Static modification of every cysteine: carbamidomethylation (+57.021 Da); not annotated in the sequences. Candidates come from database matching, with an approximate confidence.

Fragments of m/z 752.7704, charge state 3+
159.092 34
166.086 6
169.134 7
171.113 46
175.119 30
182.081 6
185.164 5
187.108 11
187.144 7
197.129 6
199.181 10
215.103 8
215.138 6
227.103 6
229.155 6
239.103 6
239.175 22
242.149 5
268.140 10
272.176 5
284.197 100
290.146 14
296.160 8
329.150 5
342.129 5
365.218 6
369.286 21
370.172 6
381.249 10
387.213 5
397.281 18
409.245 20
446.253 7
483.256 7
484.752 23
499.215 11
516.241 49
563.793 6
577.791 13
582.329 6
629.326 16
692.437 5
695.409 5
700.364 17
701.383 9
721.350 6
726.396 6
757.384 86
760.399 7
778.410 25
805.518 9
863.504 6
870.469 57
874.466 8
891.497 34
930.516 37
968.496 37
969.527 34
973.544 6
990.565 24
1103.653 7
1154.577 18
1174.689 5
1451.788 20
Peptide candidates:
1. VALIPPTLPGTNIVLGALPEDR (99%)
Modified residues: none
Formula: C103H174N26O30
Precursor mass error: +0.2 ppm
Matched intensity: 59%
Cleavages seen: 13 of 21
Observed mass: 2255.289 Da
Stretches of unproven order: V1-A2, P5-T7, P9-N12, I13-V14, P19-E20
Peak identities: y1 = 175.119 | y2 = 290.146 | y4 = 516.241 | y5 = 629.326 | y6 = 700.364 | y7 = 757.384 | y8 = 870.469 | y14 = 1451.788 | y14^2 = 726.396 | y18^2 = 930.516 | b2 = 171.113 | b3 = 284.197 | b4 = 397.281 | b7 = 692.437 | b8 = 805.518 | b12 = 1174.689 | y4-NH3 = 499.215 | a4 = 369.286 | internal-TL-CO = 187.144 | internal-TL-H2O = 197.129 | internal-TL = 215.138 | internal-PE = 227.103 | internal-LGA = 242.149 | internal-PPT = 296.160 | internal-PED = 342.129 | internal-PGTN = 370.172 | internal-IPPT = 409.245 | internal-PGTNI = 483.256 | internal-PGTNIV = 582.329

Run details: Proteins were subjected to digestion with trypsin. These are HCD spectra acquired on Q Exactive.